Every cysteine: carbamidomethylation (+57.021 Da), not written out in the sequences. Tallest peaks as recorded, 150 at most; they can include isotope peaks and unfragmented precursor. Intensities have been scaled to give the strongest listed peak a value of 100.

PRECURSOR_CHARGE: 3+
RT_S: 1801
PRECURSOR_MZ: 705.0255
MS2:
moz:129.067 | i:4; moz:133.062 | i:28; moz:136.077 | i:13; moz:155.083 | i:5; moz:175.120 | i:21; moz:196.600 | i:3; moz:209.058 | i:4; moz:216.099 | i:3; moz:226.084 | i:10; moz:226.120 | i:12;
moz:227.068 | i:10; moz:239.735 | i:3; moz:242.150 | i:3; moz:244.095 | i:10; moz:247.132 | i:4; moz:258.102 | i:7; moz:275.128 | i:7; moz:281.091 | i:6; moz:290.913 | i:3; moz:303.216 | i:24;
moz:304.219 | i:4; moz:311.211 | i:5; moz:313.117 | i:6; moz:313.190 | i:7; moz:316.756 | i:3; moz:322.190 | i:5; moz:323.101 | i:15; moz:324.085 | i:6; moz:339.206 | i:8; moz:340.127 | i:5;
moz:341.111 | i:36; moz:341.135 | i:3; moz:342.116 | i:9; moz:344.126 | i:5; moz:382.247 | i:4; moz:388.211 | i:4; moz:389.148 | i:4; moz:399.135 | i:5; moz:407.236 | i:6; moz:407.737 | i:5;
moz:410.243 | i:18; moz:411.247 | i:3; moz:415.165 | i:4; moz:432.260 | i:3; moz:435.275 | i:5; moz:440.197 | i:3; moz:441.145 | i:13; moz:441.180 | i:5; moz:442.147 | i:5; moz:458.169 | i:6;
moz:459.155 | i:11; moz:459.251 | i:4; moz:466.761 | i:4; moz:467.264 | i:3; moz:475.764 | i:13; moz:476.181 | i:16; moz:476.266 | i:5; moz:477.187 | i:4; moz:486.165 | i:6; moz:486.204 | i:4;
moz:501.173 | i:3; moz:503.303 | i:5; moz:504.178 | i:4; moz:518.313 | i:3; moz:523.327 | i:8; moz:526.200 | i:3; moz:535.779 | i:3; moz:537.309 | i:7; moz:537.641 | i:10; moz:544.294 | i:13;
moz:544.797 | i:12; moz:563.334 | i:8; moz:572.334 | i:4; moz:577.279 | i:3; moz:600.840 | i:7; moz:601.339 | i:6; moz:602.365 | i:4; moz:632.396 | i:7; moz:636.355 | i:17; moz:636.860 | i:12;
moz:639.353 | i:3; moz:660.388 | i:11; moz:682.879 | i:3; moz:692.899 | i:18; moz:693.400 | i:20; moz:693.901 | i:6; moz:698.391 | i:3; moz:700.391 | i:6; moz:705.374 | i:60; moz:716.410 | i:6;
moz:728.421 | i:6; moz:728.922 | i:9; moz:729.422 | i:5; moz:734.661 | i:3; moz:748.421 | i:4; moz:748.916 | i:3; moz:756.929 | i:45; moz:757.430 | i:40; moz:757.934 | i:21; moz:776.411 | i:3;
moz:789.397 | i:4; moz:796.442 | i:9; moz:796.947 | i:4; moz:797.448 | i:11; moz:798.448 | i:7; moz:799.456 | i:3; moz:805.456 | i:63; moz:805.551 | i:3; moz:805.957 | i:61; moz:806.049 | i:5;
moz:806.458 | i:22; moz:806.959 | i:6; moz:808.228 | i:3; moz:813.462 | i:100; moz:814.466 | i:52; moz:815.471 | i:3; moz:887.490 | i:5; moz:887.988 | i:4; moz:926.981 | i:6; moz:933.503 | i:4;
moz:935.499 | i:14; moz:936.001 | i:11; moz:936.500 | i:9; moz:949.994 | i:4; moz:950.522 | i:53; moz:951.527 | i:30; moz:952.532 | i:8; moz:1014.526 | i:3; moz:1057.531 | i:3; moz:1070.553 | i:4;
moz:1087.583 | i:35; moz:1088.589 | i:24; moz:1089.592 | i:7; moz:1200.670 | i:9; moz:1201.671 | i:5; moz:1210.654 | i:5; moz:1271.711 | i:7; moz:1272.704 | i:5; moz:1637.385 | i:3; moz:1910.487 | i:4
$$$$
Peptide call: DQN(-nh3)YPGAIAIHHPNVAEKR
Chance of being right: 75%
Alternative assignments: none found
Assignments: 175.120 y1 | 303.216 y2 | 432.260 y3 | 503.303 y4 | 602.365 y5 | 716.410 y6 | 813.462 y7 | 407.236 y7^2 | 950.522 y8 | 475.764 y8^2 | 1087.583 y9 | 544.294 y9^2 | 1200.670 y10 | 600.840 y10^2 | 1271.711 y11 | 636.355 y11^2 | 692.899 y12^2 | 728.421 y13^2 | 756.929 y14^2 | 805.456 y15^2 | 935.499 y17^2 | 244.095 b2 | 341.111 b3 | 504.178 b4 | 698.391 y6-H2O | 796.442 y7-NH3 | 933.503 y8-NH3 | 466.761 y8-H2O^2 | 1070.553 y9-NH3 | 535.779 y9-NH3^2 | 748.421 y14-NH3^2 | 926.981 y17-NH3^2 | 226.084 b2-H2O | 227.068 b2-NH3 | 323.101 b3-H2O | 324.085 b3-NH3 | 486.165 b4-H2O | 216.099 a2 | 313.117 a3 | 476.181 a4 | 129.067 internal-GA | 155.083 internal-PG | 226.120 internal-PGA | 242.150 internal-GAI | 247.132 internal-HH-CO | 275.128 internal-HH | 313.190 internal-GAIA | 322.190 internal-AIH | 339.206 internal-PGAI | 388.211 internal-IHH | 389.148 internal-QN(-nh3)Y | 410.243 internal-PGAIA | 415.165 internal-N(-nh3)YPG | 435.275 internal-IAIH | 459.251 internal-AIHH | 486.204 internal-QN(-nh3)YP | 523.327 internal-PGAIAI | 639.353 internal-PNVAEK | 136.077 Imm-Y | 304.219 y2 13C | 342.116 b3 13C | 407.737 y7^2 13C | 411.247 internal-PGAIA 13C | 467.264 y8-H2O^2 13C | 476.266 y8^2 13C | 477.187 a4 13C | 544.797 y9^2 13C | 601.339 y10^2 13C | 636.860 y11^2 13C | 693.400 y12^2 13C | 693.901 y12^2 13C2 | 728.922 y13^2 13C | 729.422 y13^2 13C2 | 748.916 y14-NH3^2 13C | 757.430 y14^2 13C | 757.934 y14^2 13C2 | 805.957 y15^2 13C | 806.458 y15^2 13C2 | 806.959 y15^2 13C3 | 814.466 y7 13C | 815.471 y7 13C2 | 936.001 y17^2 13C | 936.500 y17^2 13C2 | 951.527 y8 13C | 952.532 y8 13C2 | 1088.589 y9 13C | 1089.592 y9 13C2 | 1201.671 y10 13C | 1272.704 y11 13C

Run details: The material is from Trichoplusia ni. Enzyme: trypsin. The spectra come from Orbitrap Exploris 480, and fragmentation was by HCD.